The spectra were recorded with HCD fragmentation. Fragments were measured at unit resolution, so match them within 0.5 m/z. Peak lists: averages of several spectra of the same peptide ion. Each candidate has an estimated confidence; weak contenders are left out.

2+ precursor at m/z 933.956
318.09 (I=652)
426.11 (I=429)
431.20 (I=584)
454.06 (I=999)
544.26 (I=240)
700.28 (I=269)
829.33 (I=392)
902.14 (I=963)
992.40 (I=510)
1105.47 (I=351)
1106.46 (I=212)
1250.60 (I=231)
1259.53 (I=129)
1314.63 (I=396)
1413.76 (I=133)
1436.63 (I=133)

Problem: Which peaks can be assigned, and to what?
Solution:
y3 +NGK 318.09
y4 +L 431.20
y5 +L 544.26
y11 1314.63
y12 +V 1413.76
b5 454.06
b7 +VF 700.28
b8 +E 829.33
b9 +Y 992.40
b10 +L 1105.47
b13 +M[+15.9949]AL 1436.63
a5 426.11
b10 iso1 1106.46

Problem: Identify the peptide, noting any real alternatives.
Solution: DGGSHVFEYLM[+15.9949]ALLNGK [0.99]

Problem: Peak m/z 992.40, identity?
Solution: The annotation at m/z 992.40 is b9, which stands for the first 9 residues (DGGSHVFEY), charge 1+.